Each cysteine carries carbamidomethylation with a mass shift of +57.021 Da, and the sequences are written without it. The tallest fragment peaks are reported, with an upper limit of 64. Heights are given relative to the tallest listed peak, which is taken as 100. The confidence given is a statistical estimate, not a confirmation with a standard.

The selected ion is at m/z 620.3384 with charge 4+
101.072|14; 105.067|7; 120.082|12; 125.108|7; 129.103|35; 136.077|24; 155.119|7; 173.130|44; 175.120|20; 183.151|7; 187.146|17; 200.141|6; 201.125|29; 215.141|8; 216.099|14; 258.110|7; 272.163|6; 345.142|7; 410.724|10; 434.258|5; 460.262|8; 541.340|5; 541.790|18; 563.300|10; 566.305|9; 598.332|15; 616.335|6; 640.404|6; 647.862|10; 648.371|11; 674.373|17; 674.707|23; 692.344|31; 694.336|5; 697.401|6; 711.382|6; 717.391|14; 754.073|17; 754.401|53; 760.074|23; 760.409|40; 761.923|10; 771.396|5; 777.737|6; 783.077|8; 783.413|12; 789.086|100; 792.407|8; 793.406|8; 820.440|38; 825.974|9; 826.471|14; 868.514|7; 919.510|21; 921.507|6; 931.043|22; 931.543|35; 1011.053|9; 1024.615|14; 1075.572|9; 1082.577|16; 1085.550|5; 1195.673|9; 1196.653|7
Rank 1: LSQECPIKEVVLYVKEEMKR
Assignment confidence: confident
Molecular formula: C109H184N28O33S2
Calculated mass: 2477.3022 Da
Bonds covered: 17 of 19
Source protein: eIF5-mimic protein 1 (BZW2, Q9Y6E2)
Protein positions: 266-285
Protein's organism: Homo sapiens
Observed mass: 2477.324 Da
Assigned peaks: Imm-Q = 101.072, Imm-Y = 136.077, a2 = 173.130, y1 = 175.120, b2 = 201.125, SQ internal = 216.099, QE internal = 258.110, SQE internal = 345.142, y6^2+ = 410.724, y3 = 434.258, y7^2+ = 460.262, y8^2+ = 541.790, y4 = 563.300, y9^2+ = 598.332, y10^2+ = 647.862, y16^3+ = 674.373, y16^3+ 13C = 674.707, y5 = 692.344, y11^2+ = 697.401, y17^3+ = 717.391, y18^3+ = 760.074, y18^3+ 13C = 760.409, y12^2+ = 761.923, y19^3+ = 789.086, y6 = 820.440, y13^2+ = 825.974, y13^2+ 13C = 826.471, y7 = 919.510, y15^2+ = 931.043, y15^2+ 13C = 931.543, y16^2+ = 1011.053, y17^2+ = 1075.572, y8 = 1082.577

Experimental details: The sample derives from Homo sapiens. Experimental condition: extract: whole proteome; method: triplex SILAC (light/medium/heavy), basic reversed-phase fractionation, Q Exactive; silac mix: light DMSO, medium lenalidomide 1 uM, heavy lenalidomide 10 uM; fraction: 19. Cleaved with trypsin. The experiment used HCD for fragmentation.